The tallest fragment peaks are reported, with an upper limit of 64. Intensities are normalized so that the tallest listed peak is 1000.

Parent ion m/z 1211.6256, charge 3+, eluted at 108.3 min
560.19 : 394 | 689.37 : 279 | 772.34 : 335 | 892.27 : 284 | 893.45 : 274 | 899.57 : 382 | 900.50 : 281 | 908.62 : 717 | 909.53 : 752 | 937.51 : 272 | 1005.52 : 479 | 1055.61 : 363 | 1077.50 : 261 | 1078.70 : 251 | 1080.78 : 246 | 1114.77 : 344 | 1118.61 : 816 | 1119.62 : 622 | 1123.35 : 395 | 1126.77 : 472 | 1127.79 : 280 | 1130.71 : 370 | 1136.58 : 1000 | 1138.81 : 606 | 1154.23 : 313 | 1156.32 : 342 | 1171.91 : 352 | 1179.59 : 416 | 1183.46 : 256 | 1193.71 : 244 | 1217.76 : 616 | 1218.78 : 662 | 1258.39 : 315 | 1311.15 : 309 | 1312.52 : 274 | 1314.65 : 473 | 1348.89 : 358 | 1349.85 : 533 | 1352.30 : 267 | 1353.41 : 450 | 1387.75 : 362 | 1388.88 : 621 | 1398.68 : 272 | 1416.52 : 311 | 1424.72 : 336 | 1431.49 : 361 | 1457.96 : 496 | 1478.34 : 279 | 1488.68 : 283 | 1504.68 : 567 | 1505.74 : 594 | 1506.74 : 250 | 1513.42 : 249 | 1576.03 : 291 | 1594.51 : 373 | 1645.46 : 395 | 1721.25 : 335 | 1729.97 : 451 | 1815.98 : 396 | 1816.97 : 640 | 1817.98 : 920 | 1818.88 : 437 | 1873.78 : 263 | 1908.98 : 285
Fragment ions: 560.19 [y5], 689.37 [y6], 1077.50 [y9], 1504.68 [y13], 1815.98 [y16], 908.62 [y16^2+], 1258.39 [y23^2+], 1314.65 [y24^2+], 1005.52 [b6], 1118.61 [b7], 1217.76 [b8], 1387.75 [b10], 1817.98 [b14], 1416.52 [b23^2+], 1594.51 [b26^2+], 1729.97 [b29^2+], 1119.62 [b7 M+1], 1505.74 [y13 M+1], 1818.88 [b14 M+1]
Possible peptides:
1) (+304.21)-QADC(+57.02)ILIVGLGDQ(+0.98)EPTLGQLEQM(+15.99)LENTAVR: 50%
2) (+304.21)-QADC(+57.02)ILIVGLGDQEPTLGQLEQM(+15.99)LENTAVR isolated at M+1: 20%
3) (+304.21)-QADC(+57.02)ILIVGLGDQEPTLGQ(+0.98)LEQM(+15.99)LENTAVR: 5%
Measured neutral mass: 3631.855 Da

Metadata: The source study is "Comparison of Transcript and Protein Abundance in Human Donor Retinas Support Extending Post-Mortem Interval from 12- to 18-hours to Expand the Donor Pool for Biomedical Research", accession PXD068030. Material from Homo sapiens was analysed. Conditions of this sample: material: retina (macular punch inferior to fovea); mixed in multiplex: post-mortem interval 12 h and 18 h, 7 donors; fraction: high pH fraction 23% acetonitrile. Cleavage enzyme: trypsin. The instrument was Orbitrap Eclipse, and the fragmentation method was CID. Fragments were measured at unit resolution, so match them within 0.5 m/z.